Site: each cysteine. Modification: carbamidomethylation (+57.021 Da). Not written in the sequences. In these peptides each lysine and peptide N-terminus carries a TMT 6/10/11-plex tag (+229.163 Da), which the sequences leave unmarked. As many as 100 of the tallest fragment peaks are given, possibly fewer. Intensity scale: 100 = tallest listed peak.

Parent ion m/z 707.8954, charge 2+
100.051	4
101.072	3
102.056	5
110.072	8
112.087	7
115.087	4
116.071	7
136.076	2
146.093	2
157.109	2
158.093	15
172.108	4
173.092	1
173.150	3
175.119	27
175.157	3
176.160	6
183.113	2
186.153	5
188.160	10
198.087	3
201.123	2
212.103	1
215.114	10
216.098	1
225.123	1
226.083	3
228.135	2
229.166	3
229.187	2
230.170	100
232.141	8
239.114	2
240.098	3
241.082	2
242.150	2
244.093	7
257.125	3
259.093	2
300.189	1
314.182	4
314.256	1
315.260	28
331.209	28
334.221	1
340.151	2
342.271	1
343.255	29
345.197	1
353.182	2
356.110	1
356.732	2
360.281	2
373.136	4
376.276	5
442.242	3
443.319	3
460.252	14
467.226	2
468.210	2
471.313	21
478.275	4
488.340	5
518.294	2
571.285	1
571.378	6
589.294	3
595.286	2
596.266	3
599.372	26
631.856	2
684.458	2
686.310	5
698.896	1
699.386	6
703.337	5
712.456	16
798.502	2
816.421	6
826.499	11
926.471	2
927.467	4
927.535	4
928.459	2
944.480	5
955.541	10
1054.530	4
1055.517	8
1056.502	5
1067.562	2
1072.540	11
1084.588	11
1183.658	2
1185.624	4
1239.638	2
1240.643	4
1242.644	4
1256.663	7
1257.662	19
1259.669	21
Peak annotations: 230.170 tag ion, 343.255 b1, 331.209 y3, 315.260 a1, 175.119 y1, 599.372 b3, 471.313 b2, 712.456 b4, 158.093 y1-NH3, 460.252 y4, 826.499 b5, 1084.588 b7, 1072.540 y9, 215.114 y2-NH3, 955.541 b6, 1055.517 y9-NH3, 232.141 y2, 244.093 internal NE, 112.087 imm R-NH3, 699.386 p-NH3 2+, 816.421 y7, 571.378 a3, 944.480 y8, 102.056 imm E, 686.310 y6-NH3, 703.337 y6, 314.182 y3-NH3, 373.136 internal NEE, 1054.530 y9-H2O, 226.083 internal NE-H2O, 257.125 internal QQ, 443.319 a2, 589.294 y5, 101.072 imm Q, 442.242 y4-H2O, 926.471 y8-H2O, 241.082 internal EE-H2O, 684.458 a4, 228.135 internal LN, 1067.562 b7-NH3, 157.109 y1-H2O, 259.093 internal EE, 242.150 internal QL, 1183.658 b8, 798.502 a5, 698.896 p-H2O 2+, 216.098 internal NE-CO, 571.285 y5-H2O
Candidate peptides:
- IQQLNEEVGR (near certain)
Modified residues: only the fixed ones | Molecular formula: C57[13C]4H104N17[15N]O20 | Precursor mass error: -1.2 ppm | Matched intensity: 71% | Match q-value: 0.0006 | From protein: Nucleoprotein TPR (Tpr, F6ZDS4) | Location: 1442-1451 | Species: Mus musculus | Neutral mass: 1413.776 Da

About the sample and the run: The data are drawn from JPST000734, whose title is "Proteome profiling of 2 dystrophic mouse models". The sample was obtained from Mus musculus. Conditions of this sample: strain: C57BL/6 background; material: tibialis anterior muscle; health: mixed: healthy and Duchenne muscular dystrophy models; time: 16 weeks of age; multiplexed genotypes: wild type, mdx, mdx52 (3 mice each); fraction: IEF fraction 53. Digestion: trypsin. MS/MS on Q Exactive, fragmentation by HCD.